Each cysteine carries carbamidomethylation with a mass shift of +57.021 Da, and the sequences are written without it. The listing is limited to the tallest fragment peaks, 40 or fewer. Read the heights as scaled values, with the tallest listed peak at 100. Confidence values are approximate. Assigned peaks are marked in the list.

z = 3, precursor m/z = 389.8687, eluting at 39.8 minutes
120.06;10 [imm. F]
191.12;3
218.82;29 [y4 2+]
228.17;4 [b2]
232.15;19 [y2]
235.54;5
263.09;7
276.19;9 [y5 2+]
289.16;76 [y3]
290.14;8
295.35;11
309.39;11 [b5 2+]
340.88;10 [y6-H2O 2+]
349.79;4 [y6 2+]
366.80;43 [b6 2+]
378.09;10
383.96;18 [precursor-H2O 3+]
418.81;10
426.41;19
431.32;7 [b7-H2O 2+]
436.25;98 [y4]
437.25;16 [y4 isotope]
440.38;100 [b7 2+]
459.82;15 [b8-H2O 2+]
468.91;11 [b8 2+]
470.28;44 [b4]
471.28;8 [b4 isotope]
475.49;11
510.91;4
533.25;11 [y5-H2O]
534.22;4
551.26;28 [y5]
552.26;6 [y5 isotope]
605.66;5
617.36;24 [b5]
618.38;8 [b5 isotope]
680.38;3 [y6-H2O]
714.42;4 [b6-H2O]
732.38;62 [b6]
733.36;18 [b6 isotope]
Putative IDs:
#1 ARLEFDFGGR [99%]
Modified residues: none
Formula: C52H78N16O15
Monoisotopic mass: 1166.5833 Da
Bonds covered: 6 of 9
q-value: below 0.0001
Precursor neutral mass: 1166.584 Da
Order taken from the database: A1-R2, L3-E4, G9-R10

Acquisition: The origin of the sample is Cutibacterium granulosum DSM 20700. Enzymatic digestion was performed using trypsin. Run on Orbitrap Fusion Lumos, fragmented with CID. Fragment masses are of low resolution, good to about 0.5 m/z.